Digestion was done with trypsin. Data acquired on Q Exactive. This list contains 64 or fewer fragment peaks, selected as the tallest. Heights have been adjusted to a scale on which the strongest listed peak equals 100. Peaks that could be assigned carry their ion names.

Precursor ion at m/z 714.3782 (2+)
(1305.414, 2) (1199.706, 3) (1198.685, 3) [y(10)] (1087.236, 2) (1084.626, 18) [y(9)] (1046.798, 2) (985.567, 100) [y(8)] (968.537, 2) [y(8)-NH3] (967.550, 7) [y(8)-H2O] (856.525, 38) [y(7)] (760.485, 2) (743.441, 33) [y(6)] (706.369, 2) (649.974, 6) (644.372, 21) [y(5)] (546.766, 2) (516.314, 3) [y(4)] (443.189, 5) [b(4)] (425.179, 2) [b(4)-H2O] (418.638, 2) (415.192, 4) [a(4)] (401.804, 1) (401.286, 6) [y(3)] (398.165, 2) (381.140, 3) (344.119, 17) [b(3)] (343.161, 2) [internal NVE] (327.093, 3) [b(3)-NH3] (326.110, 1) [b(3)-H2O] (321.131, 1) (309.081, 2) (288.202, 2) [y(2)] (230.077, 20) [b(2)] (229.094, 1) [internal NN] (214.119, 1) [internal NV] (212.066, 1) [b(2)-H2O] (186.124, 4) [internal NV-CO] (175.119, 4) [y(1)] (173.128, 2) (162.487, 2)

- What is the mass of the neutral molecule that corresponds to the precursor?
  Using (m/z − 1.00728) × 2, the mass is 1426.742 Da.

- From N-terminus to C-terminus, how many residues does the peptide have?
  Number of residues: 12.

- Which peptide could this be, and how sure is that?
  DNNVELVQDILR (prob. 99%)

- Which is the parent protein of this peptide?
  MAGUK p55 subfamily member 2-like isoform X1 (LOC113111909, A0A6P6QHI1, Carassius auratus), residues 73 to 84; the same sequence is also encoded elsewhere (other genes: 2).

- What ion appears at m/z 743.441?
  m/z 743.441 is assigned as y(6), that is, the last 6 residues (VQDILR), charge 1+.